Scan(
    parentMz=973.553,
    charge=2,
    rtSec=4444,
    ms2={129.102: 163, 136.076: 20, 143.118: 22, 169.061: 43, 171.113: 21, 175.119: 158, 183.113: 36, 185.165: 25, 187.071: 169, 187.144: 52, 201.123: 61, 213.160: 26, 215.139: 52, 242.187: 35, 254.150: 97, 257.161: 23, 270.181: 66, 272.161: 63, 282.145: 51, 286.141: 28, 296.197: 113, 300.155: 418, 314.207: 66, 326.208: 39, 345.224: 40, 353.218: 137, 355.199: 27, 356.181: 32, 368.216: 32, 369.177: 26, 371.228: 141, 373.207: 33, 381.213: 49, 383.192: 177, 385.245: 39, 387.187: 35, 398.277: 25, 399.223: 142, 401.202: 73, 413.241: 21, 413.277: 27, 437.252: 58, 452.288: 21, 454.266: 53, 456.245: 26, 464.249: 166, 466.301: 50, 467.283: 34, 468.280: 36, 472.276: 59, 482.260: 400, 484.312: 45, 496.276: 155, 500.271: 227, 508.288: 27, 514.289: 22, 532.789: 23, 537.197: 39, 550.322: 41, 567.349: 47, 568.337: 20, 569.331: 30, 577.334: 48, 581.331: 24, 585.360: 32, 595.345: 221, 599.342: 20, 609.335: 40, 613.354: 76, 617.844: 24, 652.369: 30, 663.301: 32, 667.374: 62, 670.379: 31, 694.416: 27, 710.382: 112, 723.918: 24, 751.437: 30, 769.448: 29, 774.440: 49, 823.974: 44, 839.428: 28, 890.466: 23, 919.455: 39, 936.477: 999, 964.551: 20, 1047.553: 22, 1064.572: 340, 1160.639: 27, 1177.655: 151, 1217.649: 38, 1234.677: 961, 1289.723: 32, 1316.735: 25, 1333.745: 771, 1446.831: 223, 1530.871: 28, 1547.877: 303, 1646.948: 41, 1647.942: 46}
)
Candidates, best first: {"EGIVTIVGLKPETTYAVR": "99%"}
Mods: none
Elemental formula: C88H148N22O27
Calculated monoisotopic mass: 1945.0884 Da
From protein: Neural cell adhesion molecule 1 (NCAM1, P13591)
Order taken from the database: E1-G2, A16-V17
Peak annotations:
ion	m/z
Imm-Y	136.08
int(GI-CO)	143.12
b2-H2O	169.06
int(GI)	171.11
y1	175.12
int(VT-H2O)	183.11
int(IV-CO)	185.17
b2	187.07
int(TI-CO)	187.14
int(VT)	201.12
int(IV)	213.16
int(TI)	215.14
int(LK)	242.19
y2-NH3	257.16
int(GIV)	270.18
a3	272.16
b3-H2O	282.15
int(IVT-H2O)	296.20
b3	300.16
int(IVT)	314.21
y3	345.22
int(KPE)	355.20
a4	371.23
b4-H2O	381.21
int(VGLK)	398.28
b4	399.22
int(VTIV)	413.28
int(KPET)	456.25
int(LKPE)	468.28
a5	472.28
b5-H2O	482.26
b5	500.27
y4	508.29
y9^2	532.79
a6	585.36
b6-H2O	595.35
y5	609.34
b6	613.35
y11^2	617.84
int(PETTYA)	663.30
y12^2	667.37
b7-H2O	694.42
y6	710.38
y13^2	723.92
b8-H2O	751.44
b8	769.45
y14^2	774.44
y15^2	823.97
y7	839.43
y8-NH3	919.46
y8	936.48
precursor-H2O^2	964.55
y9-NH3	1047.55
y9	1064.57
y10-NH3	1160.64
y10	1177.66
y11-NH3	1217.65
y11	1234.68
y12	1333.75
y13	1446.83
y14	1547.88
y15	1646.95
y15 isotope	1647.94

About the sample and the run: The biological material was derived from Homo sapiens. Recorded for this sample: clinical group: histologically normal; time: fetal; material: brain; extract: basic reversed-phase peptide fractionation; method: basic reversed-phase fractionation, LTQ Orbitrap Elite; fraction: 18. For these spectra the fragmentation method was HCD.